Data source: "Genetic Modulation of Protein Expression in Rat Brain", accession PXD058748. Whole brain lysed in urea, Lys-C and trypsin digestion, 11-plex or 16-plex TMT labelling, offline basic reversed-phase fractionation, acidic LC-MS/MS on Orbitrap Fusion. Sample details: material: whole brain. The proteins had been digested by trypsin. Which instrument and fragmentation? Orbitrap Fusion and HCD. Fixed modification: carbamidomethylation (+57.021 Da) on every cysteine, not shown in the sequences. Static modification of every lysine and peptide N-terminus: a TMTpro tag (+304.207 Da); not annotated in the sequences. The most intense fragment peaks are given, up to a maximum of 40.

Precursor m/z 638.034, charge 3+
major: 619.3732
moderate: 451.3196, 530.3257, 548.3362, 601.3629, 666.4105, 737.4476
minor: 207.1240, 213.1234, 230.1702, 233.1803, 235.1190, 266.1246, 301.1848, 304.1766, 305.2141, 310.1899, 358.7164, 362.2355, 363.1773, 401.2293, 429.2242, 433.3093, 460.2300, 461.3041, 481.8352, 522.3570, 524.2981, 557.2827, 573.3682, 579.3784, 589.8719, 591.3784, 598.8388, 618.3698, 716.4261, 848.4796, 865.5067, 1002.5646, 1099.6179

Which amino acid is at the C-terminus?
That is lysine (K).

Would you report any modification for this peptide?
No modification to report.

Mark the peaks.
internal PH-CO at 207.12; internal PH at 235.12; internal HQ at 266.12; cleaved tag at 305.21; b1 at 362.24; internal PHQ at 363.18; internal PPPH at 429.22; a2 at 433.31; y1 at 451.32; internal PPHQ at 460.23; b2 at 461.30; y2 at 522.36; b8 2+ at 524.30; b3-H2O at 530.33; b3 at 548.34; internal PPPHQ at 557.28; y3 at 579.38; a4 at 591.38; y9 2+ at 598.84; b4-H2O at 601.36; b4 at 619.37; y4 at 666.41; b5 at 716.43; y5 at 737.45; y6-NH3 at 848.48; y6 at 865.51; y7 at 1002.56; y8 at 1099.62

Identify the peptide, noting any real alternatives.
GVSAPPPHQASGAK 0.99